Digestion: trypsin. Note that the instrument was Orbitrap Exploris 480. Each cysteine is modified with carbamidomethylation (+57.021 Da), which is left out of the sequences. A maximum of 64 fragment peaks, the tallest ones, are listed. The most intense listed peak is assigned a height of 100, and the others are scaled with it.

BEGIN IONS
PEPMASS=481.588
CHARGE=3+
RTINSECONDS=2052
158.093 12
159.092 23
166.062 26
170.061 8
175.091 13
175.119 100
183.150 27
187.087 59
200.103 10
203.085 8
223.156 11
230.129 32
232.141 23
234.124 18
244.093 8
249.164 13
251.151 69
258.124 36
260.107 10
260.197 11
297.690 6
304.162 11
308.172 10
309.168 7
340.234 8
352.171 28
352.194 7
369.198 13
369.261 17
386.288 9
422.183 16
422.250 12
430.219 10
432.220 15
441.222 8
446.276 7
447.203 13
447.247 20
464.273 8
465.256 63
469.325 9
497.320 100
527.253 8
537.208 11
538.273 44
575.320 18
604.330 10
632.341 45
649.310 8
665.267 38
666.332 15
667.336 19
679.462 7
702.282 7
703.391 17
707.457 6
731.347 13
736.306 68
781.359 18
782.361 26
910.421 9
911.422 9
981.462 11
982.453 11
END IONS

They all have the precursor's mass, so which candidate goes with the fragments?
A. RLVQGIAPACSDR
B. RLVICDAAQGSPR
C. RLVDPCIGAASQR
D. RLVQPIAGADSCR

D, that is, RLVQPIAGADSCR. Compare the matched b and y ions: 5 for A, 2 for B, 2 for C and 10 for D.

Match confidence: secure, 99%
Peak annotations: y1-17 (158.093); y1 (175.119); internal-AGA (200.103); internal-GAD (244.093); b4^2+ (249.164); b5^2+ (297.690); b3 (369.261); y3 (422.183); a4 (469.325); b4 (497.320); y4 (537.208); y6 (665.267); a6 (679.462); b6 (707.457); y7 (736.306)
Probable co-eluting peptide: AWMAAQDQPHER/3 at m/z 480.55, with b2 (258.124); y2 (304.162); y3 (441.222); y4 (538.273); y5 (666.332); y6 (781.359)